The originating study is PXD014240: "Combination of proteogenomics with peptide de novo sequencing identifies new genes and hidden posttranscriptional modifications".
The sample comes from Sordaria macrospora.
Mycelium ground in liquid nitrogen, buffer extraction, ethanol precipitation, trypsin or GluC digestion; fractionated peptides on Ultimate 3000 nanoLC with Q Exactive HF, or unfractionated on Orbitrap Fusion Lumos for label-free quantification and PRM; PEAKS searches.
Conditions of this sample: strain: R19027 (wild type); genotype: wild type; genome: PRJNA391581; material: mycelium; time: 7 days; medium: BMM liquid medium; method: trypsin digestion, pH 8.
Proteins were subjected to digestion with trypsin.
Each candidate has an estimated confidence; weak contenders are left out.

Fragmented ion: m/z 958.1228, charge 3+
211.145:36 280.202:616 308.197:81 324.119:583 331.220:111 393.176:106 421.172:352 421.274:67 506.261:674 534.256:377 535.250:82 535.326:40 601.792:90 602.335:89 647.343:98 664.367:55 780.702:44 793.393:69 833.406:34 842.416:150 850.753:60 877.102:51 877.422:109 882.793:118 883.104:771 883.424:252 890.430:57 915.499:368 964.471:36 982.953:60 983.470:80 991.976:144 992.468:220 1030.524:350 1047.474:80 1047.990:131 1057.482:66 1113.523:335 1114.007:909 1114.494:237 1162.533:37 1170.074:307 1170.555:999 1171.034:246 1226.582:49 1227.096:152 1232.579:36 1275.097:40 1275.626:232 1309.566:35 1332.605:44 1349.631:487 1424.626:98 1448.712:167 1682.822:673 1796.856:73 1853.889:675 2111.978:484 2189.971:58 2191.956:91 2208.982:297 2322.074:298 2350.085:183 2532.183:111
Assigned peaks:
331.22	y2
602.34	y5
915.50	y8
1030.52	y9
601.79	y11^2+
1349.63	y12
1448.71	y13
793.39	y14^2+
1682.82	y15
1796.86	y16
1853.89	y17
991.98	y18^2+
2111.98	y19
1113.52	y20^2+
1170.07	y21^2+
1226.58	y22^2+
324.12	b3
421.17	b4
534.26	b5
647.34	b6
890.43	b8
1424.63	b13
1332.61	y12-NH3
833.41	y15-NH3^2+
982.95	y18-H2O^2+
983.47	y18-NH3^2+
1047.47	y19-H2O^2+
1047.99	y19-NH3^2+
2208.98	y20-NH3
2322.07	y21-NH3
2532.18	y23-NH3
1162.53	b22-H2O^2+
393.18	a4
506.26	a5
211.15	internal PI
308.20	internal PPI
535.33	internal PPILN
664.37	internal PPILNE
Potential peptides:
1) (-17.03)-QDPPILNEEGNPHVFGDDIAEAAERR [99%]
Modified residues: cyclisation to pyroglutamate on the N-terminus; Molecular formula: C123H186N36O44; Calculated monoisotopic mass: 2871.3424 Da; Share of listed intensity explained: 58%; Source protein: asparagine--tRNA ligase (SMACR_02218, A0A8S8ZUV0); Location: 433-458; Organism: Sordaria macrospora